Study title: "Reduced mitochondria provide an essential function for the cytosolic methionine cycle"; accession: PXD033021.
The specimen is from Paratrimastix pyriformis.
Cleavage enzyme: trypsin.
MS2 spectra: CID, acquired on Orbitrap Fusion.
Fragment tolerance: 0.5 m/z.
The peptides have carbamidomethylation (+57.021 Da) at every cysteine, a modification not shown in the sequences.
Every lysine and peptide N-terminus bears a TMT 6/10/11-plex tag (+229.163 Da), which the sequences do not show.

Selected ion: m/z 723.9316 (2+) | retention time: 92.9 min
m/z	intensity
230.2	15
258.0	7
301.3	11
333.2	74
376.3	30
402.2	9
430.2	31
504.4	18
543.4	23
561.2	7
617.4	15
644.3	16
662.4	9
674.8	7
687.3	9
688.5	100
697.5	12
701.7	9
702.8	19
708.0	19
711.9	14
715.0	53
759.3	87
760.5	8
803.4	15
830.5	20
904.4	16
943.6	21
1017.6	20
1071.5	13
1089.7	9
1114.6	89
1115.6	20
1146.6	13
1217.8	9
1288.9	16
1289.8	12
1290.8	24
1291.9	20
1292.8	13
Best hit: AELTDALQK, probability 0.99
Calculated mass: 1445.8495 Da
Precursor mass error: -0.6 ppm
Share of listed intensity explained: 55%
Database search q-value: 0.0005
Protein: Uncharacterized protein (PAPYR_3972, A0ABQ8UL27)
Position in protein: 210-218
Residues the ladder does not order: none
Peak labels:
b1	301.3
y1	376.3
a2	402.2
b2	430.2
y2	504.4
b3	543.4
y3	617.4
b4	644.3
y4	688.5
precursor-H2O^2	715.0
b5	759.3
y5	803.4
b6	830.5
y6	904.4
b7	943.6
y7	1017.6
b8	1071.5
y8	1146.6